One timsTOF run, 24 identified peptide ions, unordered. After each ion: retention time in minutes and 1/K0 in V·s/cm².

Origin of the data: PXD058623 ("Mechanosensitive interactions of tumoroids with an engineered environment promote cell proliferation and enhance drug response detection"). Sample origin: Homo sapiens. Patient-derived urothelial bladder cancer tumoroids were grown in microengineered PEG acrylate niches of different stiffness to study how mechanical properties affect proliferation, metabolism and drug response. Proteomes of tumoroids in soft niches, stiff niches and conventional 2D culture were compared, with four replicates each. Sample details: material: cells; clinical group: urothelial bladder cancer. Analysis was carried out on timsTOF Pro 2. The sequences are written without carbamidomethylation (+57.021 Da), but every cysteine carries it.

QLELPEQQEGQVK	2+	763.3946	20.0	0.973
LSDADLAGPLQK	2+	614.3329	23.4	0.895
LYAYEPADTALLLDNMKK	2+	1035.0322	34.8	1.238
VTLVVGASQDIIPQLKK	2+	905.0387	32.6	1.165
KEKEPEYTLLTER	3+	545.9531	18.6	0.783
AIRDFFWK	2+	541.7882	30.3	0.860
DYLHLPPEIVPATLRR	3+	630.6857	34.4	0.916
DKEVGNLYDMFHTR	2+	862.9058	29.6	1.072
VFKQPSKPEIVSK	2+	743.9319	11.4	0.989
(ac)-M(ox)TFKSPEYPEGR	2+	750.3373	23.2	0.979
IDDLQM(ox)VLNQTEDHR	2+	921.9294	29.5	1.101
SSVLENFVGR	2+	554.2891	30.3	0.843
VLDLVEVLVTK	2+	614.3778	41.6	0.928
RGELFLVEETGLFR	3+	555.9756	38.1	0.850
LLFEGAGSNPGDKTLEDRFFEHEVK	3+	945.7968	31.8	1.124
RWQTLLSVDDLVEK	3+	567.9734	35.0	0.834
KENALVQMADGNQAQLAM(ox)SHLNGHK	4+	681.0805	21.4	0.869
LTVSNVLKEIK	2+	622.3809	30.0	0.966
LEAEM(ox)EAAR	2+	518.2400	7.8	0.804
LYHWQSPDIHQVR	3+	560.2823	20.5	0.838
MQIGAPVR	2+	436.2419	16.8	0.790
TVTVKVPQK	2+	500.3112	10.6	0.860
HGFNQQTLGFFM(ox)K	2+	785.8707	27.8	1.008
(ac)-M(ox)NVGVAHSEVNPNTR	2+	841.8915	13.9	1.079